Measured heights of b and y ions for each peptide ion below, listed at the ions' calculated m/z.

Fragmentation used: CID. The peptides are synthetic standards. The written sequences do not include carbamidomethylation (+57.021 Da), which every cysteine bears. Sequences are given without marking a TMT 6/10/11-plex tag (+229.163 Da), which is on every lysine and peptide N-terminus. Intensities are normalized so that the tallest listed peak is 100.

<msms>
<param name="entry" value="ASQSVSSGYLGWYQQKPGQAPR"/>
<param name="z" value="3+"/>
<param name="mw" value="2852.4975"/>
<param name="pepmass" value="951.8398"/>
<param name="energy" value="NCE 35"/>
<peakList>
<peak mz="272.172" intensity="2.1" ion="y2"/>
<peak mz="301.207" intensity="8.5" ion="b1"/>
<peak mz="343.209" intensity="6.4" ion="y3"/>
<peak mz="388.239" intensity="4.3" ion="b2"/>
<peak mz="491.803" intensity="6.4" ion="y7 2+"/>
<peak mz="516.298" intensity="12.8" ion="b3"/>
<peak mz="555.833" intensity="4.3" ion="y8 2+"/>
<peak mz="603.330" intensity="19.2" ion="b4"/>
<peak mz="619.862" intensity="10.6" ion="y9 2+"/>
<peak mz="625.342" intensity="70.2" ion="y6"/>
<peak mz="701.394" intensity="46.8" ion="y10 2+"/>
<peak mz="702.398" intensity="23.4" ion="b5"/>
<peak mz="789.430" intensity="21.3" ion="b6"/>
<peak mz="794.433" intensity="8.5" ion="y11 2+"/>
<peak mz="822.944" intensity="23.4" ion="y12 2+"/>
<peak mz="876.462" intensity="14.9" ion="b7"/>
<peak mz="879.486" intensity="25.5" ion="y13 2+"/>
<peak mz="933.484" intensity="100.0" ion="b8"/>
<peak mz="982.600" intensity="12.8" ion="y7"/>
<peak mz="989.528" intensity="17.0" ion="y15 2+"/>
<peak mz="1033.044" intensity="8.5" ion="y16 2+"/>
<peak mz="1076.561" intensity="36.2" ion="y17 2+"/>
<peak mz="1096.547" intensity="21.3" ion="b9"/>
<peak mz="1110.658" intensity="17.0" ion="y8"/>
<peak mz="1115.089" intensity="44.7" ion="b16 2+"/>
<peak mz="1126.095" intensity="10.6" ion="y18 2+"/>
<peak mz="1163.615" intensity="4.3" ion="b17 2+"/>
<peak mz="1169.611" intensity="25.5" ion="y19 2+"/>
<peak mz="1192.126" intensity="2.1" ion="b18 2+"/>
<peak mz="1209.631" intensity="14.9" ion="b10"/>
<peak mz="1233.640" intensity="17.0" ion="y20 2+"/>
<peak mz="1238.717" intensity="21.3" ion="y9"/>
<peak mz="1256.155" intensity="17.0" ion="b19 2+"/>
<peak mz="1266.653" intensity="17.0" ion="b11"/>
<peak mz="1277.156" intensity="36.2" ion="y21 2+"/>
<peak mz="1291.674" intensity="4.3" ion="b20 2+"/>
<peak mz="1340.200" intensity="27.7" ion="b21 2+"/>
<peak mz="1401.780" intensity="10.6" ion="y10"/>
<peak mz="1452.732" intensity="4.3" ion="b12"/>
<peak mz="1615.795" intensity="4.3" ion="b13"/>
<peak mz="1644.881" intensity="8.5" ion="y12"/>
<peak mz="1743.854" intensity="4.3" ion="b14"/>
<peak mz="1757.965" intensity="4.3" ion="y13"/>
<peak mz="1871.913" intensity="4.3" ion="b15"/>
</peakList>
</msms>

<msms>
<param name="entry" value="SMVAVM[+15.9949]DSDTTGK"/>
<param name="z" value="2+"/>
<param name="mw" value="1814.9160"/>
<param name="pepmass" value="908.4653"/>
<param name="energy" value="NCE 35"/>
<peakList>
<peak mz="433.297" intensity="16.7" ion="y2"/>
<peak mz="448.243" intensity="33.3" ion="b2"/>
<peak mz="547.311" intensity="50.0" ion="b3"/>
<peak mz="618.348" intensity="50.0" ion="b4"/>
<peak mz="635.393" intensity="100.0" ion="y4"/>
<peak mz="717.417" intensity="66.7" ion="b5"/>
<peak mz="837.452" intensity="100.0" ion="y6"/>
<peak mz="864.452" intensity="16.7" ion="b6"/>
<peak mz="952.478" intensity="33.3" ion="y7"/>
<peak mz="979.479" intensity="66.7" ion="b7"/>
<peak mz="1099.514" intensity="33.3" ion="y8"/>
<peak mz="1181.538" intensity="33.3" ion="b9"/>
<peak mz="1198.582" intensity="16.7" ion="y9"/>
<peak mz="1269.619" intensity="33.3" ion="y10"/>
</peakList>
</msms>

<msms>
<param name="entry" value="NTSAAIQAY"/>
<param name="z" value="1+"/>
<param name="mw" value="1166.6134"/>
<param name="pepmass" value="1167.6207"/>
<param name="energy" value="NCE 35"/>
<peakList>
<peak mz="344.213" intensity="2.0" ion="b1"/>
<peak mz="445.261" intensity="6.0" ion="b2"/>
<peak mz="532.293" intensity="13.0" ion="b3"/>
<peak mz="603.330" intensity="30.0" ion="b4"/>
<peak mz="674.367" intensity="73.0" ion="b5"/>
<peak mz="787.451" intensity="89.0" ion="b6"/>
<peak mz="915.510" intensity="100.0" ion="b7"/>
<peak mz="986.547" intensity="94.0" ion="b8"/>
</peakList>
</msms>

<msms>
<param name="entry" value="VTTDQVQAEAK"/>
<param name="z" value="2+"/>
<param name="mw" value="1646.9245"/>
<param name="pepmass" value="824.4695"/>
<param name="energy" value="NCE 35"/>
<peakList>
<peak mz="329.239" intensity="38.4" ion="b1"/>
<peak mz="376.276" intensity="17.4" ion="y1"/>
<peak mz="430.286" intensity="17.4" ion="b2"/>
<peak mz="447.313" intensity="40.7" ion="y2"/>
<peak mz="531.334" intensity="8.1" ion="b3"/>
<peak mz="559.306" intensity="8.1" ion="y8 2+"/>
<peak mz="576.355" intensity="17.4" ion="y3"/>
<peak mz="646.361" intensity="100.0" ion="b4"/>
<peak mz="647.393" intensity="48.8" ion="y4"/>
<peak mz="774.419" intensity="39.5" ion="b5"/>
<peak mz="775.451" intensity="38.4" ion="y5"/>
<peak mz="873.488" intensity="32.6" ion="b6"/>
<peak mz="874.520" intensity="27.9" ion="y6"/>
<peak mz="1001.547" intensity="30.2" ion="b7"/>
<peak mz="1002.578" intensity="75.6" ion="y7"/>
<peak mz="1072.584" intensity="18.6" ion="b8"/>
<peak mz="1117.605" intensity="17.4" ion="y8"/>
<peak mz="1201.626" intensity="33.7" ion="b9"/>
<peak mz="1218.653" intensity="25.6" ion="y9"/>
<peak mz="1272.663" intensity="14.0" ion="b10"/>
<peak mz="1319.700" intensity="82.6" ion="y10"/>
</peakList>
</msms>

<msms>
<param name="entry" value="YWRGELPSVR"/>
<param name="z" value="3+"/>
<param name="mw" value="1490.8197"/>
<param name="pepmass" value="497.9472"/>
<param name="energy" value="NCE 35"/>
<peakList>
<peak mz="175.119" intensity="31.0" ion="y1"/>
<peak mz="229.640" intensity="19.0" ion="y4 2+"/>
<peak mz="274.187" intensity="2.4" ion="y2"/>
<peak mz="361.219" intensity="7.1" ion="y3"/>
<peak mz="368.211" intensity="38.1" ion="b3 2+"/>
<peak mz="393.234" intensity="9.5" ion="b1"/>
<peak mz="396.721" intensity="4.8" ion="b4 2+"/>
<peak mz="457.264" intensity="2.4" ion="y8 2+"/>
<peak mz="458.272" intensity="100.0" ion="y4"/>
<peak mz="461.243" intensity="57.1" ion="b5 2+"/>
<peak mz="517.785" intensity="26.2" ion="b6 2+"/>
<peak mz="550.304" intensity="14.3" ion="y9 2+"/>
<peak mz="566.311" intensity="9.5" ion="b7 2+"/>
<peak mz="571.356" intensity="47.6" ion="y5"/>
<peak mz="579.313" intensity="16.7" ion="b2"/>
<peak mz="609.827" intensity="92.9" ion="b8 2+"/>
<peak mz="659.361" intensity="59.5" ion="b9 2+"/>
<peak mz="700.399" intensity="7.1" ion="y6"/>
<peak mz="757.420" intensity="33.3" ion="y7"/>
<peak mz="1218.647" intensity="4.8" ion="b8"/>
</peakList>
</msms>

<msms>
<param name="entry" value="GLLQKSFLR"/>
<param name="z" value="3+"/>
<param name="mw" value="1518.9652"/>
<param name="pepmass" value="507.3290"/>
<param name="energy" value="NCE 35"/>
<peakList>
<peak mz="175.119" intensity="18.0" ion="y1"/>
<peak mz="287.192" intensity="4.0" ion="b1"/>
<peak mz="288.203" intensity="3.0" ion="y2"/>
<peak mz="400.276" intensity="15.0" ion="b2"/>
<peak mz="435.271" intensity="3.0" ion="y3"/>
<peak mz="440.284" intensity="4.0" ion="y5 2+"/>
<peak mz="499.842" intensity="12.0" ion="b5 2+"/>
<peak mz="513.360" intensity="11.0" ion="b3"/>
<peak mz="522.303" intensity="6.0" ion="y4"/>
<peak mz="543.358" intensity="33.0" ion="b6 2+"/>
<peak mz="560.856" intensity="11.0" ion="y7 2+"/>
<peak mz="616.892" intensity="63.0" ion="b7 2+"/>
<peak mz="617.398" intensity="73.0" ion="y8 2+"/>
<peak mz="641.418" intensity="5.0" ion="b4"/>
<peak mz="673.434" intensity="100.0" ion="b8 2+"/>
</peakList>
</msms>